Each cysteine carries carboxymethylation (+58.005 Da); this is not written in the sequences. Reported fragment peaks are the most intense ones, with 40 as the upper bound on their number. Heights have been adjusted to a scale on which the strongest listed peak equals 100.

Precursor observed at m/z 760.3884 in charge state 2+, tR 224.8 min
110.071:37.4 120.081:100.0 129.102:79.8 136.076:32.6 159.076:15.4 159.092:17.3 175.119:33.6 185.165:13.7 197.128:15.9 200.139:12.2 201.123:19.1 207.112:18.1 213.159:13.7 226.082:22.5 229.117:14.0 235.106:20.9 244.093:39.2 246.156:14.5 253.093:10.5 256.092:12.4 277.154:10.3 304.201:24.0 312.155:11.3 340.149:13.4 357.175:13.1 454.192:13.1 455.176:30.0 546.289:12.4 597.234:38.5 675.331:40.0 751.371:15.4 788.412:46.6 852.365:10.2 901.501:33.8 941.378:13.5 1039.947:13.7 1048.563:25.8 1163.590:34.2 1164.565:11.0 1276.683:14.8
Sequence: QDIDFLIEEIER [near certain]
Modified residues: none
Calculated monoisotopic mass: 1518.7566 Da
Share of listed intensity explained: 54%
Bond coverage: 8 of 11
Measured neutral mass: 1518.762 Da
Peptide ends: one end was not made by the enzyme
Residues whose order the peaks leave open: Q1-D2, E9-E11
Peak identities: 120.081 F immonium; 175.119 y1; 201.123 internal-DI-CO; 226.082 b2-H2O; 229.117 internal-DI; 244.093 b2; 340.149 b3-NH3; 357.175 b3; 454.192 b4-H2O; 455.176 b4-NH3; 546.289 y4; 675.331 y5; 751.371 precursor-H2O++; 788.412 y6; 901.501 y7; 1048.563 y8; 1163.590 y9; 1276.683 y10

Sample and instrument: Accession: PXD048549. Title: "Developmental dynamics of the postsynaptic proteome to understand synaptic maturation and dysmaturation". Species in the dataset: Callithrix jacchus and Mus musculus. The sample: health: normal; time: adult; extract: postsynaptic density fraction. Protease used: trypsin. MS/MS on Q Exactive HF-X, fragmentation by HCD.